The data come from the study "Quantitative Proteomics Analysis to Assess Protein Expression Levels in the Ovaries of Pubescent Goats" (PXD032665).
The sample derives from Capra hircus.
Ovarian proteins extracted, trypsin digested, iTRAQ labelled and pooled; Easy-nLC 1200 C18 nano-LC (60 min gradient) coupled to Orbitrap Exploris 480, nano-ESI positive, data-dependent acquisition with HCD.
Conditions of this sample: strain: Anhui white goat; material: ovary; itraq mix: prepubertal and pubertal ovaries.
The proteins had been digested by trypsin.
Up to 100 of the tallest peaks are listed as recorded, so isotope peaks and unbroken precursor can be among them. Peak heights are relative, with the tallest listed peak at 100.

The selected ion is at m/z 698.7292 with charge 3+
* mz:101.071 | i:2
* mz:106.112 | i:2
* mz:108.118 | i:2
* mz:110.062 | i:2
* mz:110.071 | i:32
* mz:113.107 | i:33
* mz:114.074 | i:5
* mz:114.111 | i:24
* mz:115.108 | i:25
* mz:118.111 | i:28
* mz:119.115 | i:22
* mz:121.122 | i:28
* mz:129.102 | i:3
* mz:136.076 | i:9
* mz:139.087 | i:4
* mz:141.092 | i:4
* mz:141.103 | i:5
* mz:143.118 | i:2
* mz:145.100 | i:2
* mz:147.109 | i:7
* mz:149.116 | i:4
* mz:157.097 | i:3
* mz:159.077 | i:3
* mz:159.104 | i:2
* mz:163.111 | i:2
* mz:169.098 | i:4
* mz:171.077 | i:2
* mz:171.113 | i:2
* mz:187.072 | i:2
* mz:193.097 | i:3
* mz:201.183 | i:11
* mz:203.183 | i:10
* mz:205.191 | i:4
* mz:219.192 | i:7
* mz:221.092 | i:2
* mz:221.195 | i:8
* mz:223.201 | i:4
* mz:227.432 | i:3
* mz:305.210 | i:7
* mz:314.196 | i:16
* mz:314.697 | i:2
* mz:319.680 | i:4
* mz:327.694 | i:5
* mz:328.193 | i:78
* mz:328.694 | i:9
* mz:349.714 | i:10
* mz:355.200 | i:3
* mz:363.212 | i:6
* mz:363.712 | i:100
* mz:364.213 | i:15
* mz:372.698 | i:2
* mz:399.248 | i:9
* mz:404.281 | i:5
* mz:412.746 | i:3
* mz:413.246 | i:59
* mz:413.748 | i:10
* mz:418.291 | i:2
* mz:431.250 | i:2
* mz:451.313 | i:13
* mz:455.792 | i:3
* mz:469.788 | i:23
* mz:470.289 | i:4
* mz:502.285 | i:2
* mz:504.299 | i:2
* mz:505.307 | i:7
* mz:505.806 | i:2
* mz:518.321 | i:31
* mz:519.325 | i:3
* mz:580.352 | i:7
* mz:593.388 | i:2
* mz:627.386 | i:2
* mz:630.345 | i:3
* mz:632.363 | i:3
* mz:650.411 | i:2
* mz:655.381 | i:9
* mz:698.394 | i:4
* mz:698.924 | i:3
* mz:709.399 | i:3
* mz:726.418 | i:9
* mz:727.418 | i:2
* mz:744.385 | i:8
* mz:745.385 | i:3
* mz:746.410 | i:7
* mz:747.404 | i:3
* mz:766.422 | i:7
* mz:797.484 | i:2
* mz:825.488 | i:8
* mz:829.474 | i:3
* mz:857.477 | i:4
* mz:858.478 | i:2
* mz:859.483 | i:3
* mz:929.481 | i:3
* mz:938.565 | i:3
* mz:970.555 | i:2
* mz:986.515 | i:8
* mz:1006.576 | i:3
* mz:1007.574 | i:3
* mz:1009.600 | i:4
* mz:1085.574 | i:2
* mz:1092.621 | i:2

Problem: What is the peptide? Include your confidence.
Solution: [+304.2054]-VNHAVLAVGYGEEK[+304.2054] (prob. 99%)

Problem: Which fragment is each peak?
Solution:
110.071: immonium H
113.107: reporter
114.111: reporter
115.108: reporter
118.111: reporter
119.115: reporter
121.122: reporter
129.102: internal VG-CO
136.076: immonium Y
143.118: internal AV-CO
157.097: internal VG
159.077: internal GE-CO
171.113: internal AV
187.072: internal GE
193.097: internal GY-CO
221.092: internal GY
305.210: intact tag
319.680: b3-NH3++
328.193: b3++
328.694: b3++ M+1
355.200: y3++
363.712: b4++
364.213: b4++ M+1
404.281: b1
413.246: b5++
413.748: b5++ M+1
451.313: y1
469.788: b6++
470.289: b6++ M+1
505.307: b7++
505.806: b7++ M+1
518.321: b2
519.325: b2 M+1
580.352: y2
627.386: a3
655.381: b3
709.399: y3
726.418: b4
727.418: b4 M+1
766.422: y4
797.484: a5
825.488: b5
929.481: y5
938.565: b6
986.515: y6
1009.600: b7
1085.574: y7

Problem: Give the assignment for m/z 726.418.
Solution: The ion b4 accounts for m/z 726.418: the first 4 residues (VNHA), charge 1+.

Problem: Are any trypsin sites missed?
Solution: None were missed.

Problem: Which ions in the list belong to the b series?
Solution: b1, b2, b3, b4, b5, b6 and b7.